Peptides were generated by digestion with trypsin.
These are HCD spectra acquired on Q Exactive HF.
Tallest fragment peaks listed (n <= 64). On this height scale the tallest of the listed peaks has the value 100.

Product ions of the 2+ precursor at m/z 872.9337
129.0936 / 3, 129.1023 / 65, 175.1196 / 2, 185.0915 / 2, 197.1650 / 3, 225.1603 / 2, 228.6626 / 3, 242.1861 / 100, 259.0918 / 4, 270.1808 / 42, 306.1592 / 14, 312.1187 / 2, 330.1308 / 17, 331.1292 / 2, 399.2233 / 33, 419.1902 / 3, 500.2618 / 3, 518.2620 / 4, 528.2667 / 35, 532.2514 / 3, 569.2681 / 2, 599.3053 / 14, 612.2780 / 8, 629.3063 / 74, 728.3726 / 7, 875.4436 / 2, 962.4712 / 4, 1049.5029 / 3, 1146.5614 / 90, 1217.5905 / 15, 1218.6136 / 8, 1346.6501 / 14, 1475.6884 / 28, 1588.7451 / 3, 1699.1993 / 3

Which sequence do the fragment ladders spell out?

Precursor m/z = 872.9337, charge = 2+, neutral mass = 1743.853 Da.

y ladder from the C-terminus, baseline water + proton = 19.018:
y1 175.1196: +156.1018 = R
y2 306.1592: +131.0396 = M
y4 532.2514: +226.0922 = a gap that could be E + P
y5 629.3063: +97.0549 = P
y6 728.3726: +99.0663 = V
y7 875.4436: +147.0710 = F
y8 962.4712: +87.0276 = S
y9 1049.5029: +87.0317 = S
y10 1146.5614: +97.0585 = P
y11 1217.5905: +71.0291 = A
y12 1346.6501: +129.0596 = E
y13 1475.6884: +129.0383 = E
Step from the last y ion to MH+: 269.17 = a gap that could be L/I + R

b ions in order from the N-terminus, measured from a proton (1.007):
b2 270.1808: +269.1735 = a gap that could be L/I + R
b3 399.2233: +129.0425 = E
b4 528.2667: +129.0434 = E
b5 599.3053: +71.0386 = A

These steps get as far as <269.1735>EEAPSSFVP<226.0922>MR, leaving the gaps open.

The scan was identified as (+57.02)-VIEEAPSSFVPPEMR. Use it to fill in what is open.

(+57.02)-VI weighs 269.174, for the gap of 269.1735.
PE weighs 226.095, for the gap of 226.0922.
Total: 1743.850 Da calculated, 1743.853 Da from the precursor.

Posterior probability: 0.85
Assigned peaks: 129.10 = a(1)+, 175.12 = y(1)+, 185.09 = int. PS, 242.19 = a(2)+, 259.09 = int. EE, 270.18 = b(2)+, 306.16 = y(2)+, 312.12 = int. EEA-H2O, 330.13 = int. EEA, 399.22 = b(3)+, 419.19 = int. PSSF, 518.26 = int. PSSFV, 528.27 = b(4)+, 532.25 = y(4)+, 599.31 = b(5)+, 612.28 = y(5)-NH3+, 629.31 = y(5)+, 728.37 = y(6)+, 875.44 = y(7)+, 962.47 = y(8)+, 1049.50 = y(9)+, 1146.56 = y(10)+, 1217.59 = y(11)+, 1346.65 = y(12)+, 1475.69 = y(13)+, 1588.75 = y(14)+